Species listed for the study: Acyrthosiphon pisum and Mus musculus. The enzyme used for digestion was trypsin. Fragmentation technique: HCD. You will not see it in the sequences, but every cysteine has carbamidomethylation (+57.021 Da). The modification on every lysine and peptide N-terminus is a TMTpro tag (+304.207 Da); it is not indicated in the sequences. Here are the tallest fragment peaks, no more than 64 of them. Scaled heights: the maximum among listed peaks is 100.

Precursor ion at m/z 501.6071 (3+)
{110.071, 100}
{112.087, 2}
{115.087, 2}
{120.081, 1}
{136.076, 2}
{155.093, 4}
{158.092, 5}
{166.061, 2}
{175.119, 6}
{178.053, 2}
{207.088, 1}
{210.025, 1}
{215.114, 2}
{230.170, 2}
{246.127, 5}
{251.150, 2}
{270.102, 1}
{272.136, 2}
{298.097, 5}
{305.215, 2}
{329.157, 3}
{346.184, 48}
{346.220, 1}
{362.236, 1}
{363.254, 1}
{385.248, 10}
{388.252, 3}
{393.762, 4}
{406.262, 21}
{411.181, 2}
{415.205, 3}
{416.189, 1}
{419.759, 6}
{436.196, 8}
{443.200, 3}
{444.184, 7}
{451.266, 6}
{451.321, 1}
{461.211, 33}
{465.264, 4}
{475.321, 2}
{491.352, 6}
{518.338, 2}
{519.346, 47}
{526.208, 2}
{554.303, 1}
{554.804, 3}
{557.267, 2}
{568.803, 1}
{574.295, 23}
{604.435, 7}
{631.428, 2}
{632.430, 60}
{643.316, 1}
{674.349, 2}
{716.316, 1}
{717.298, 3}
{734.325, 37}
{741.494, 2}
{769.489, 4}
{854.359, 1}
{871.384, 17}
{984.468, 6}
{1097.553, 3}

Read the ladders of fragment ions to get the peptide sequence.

The precursor, m/z 501.6071 with charge state 3+, has neutral mass 1501.799 Da.

Here is the y series, read from the C-terminus and starting from water plus a proton (19.018):
y1 175.119: +156.101 = R
y ion 346.184: +171.065 = a gap (could be G + N, in either order)
y ion 461.211: +115.027 = perhaps D
y ion 574.295: +113.084 = L/I
y ion 734.325: +160.030 = C(+57.02)
y ion 871.384: +137.059 = H
y ion 984.468: +113.084 = L/I
y ion 1097.553: +113.085 = L/I
From the final y ion to the full peptide (MH+): 405.25 = T with the terminal +304.21

b series, N-terminal residue first, counted from a proton (1.007):
b1 406.262: +405.255 = T with the terminal +304.21
b2 519.346: +113.084 = L/I
b3 632.430: +113.084 = L/I
b4 769.489: +137.059 = H

Putting the steps together: TLLHCL[115.027][171.065]R. This is not a full sequence. Mass does not tell L from I, so L stands for either.

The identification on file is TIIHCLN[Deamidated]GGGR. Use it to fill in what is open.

N[Deamidated] weighs 115.027, for the gap of 115.027.
GGG weighs 171.064, for the gap of 171.065.
The whole peptide comes to 1501.800 Da, against 1501.799 measured.

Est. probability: 0.99
Assigned peaks: 175.12 (y1), 346.18 (y4), 461.21 (y5), 574.30 (y6), 734.33 (y7), 871.38 (y8), 436.20 (y8++), 984.47 (y9), 1097.55 (y10), 406.26 (b1), 519.35 (b2), 632.43 (b3), 769.49 (b4), 385.25 (b4++), 465.26 (b5++), 158.09 (y1-NH3), 215.11 (y2-NH3), 272.14 (y3-NH3), 329.16 (y4-NH3), 444.18 (y5-NH3), 557.27 (y6-NH3), 717.30 (y7-NH3), 854.36 (y8-NH3), 491.35 (a2), 604.44 (a3), 741.49 (a4), 251.15 (IH internal), 270.10 (HC-CO internal), 298.10 (HC internal), 411.18 (IHC internal), 526.21 (HCLN[Deamidated] internal), 110.07 (immonium H), 112.09 (immonium R-NH3), 305.22 (cleaved tag)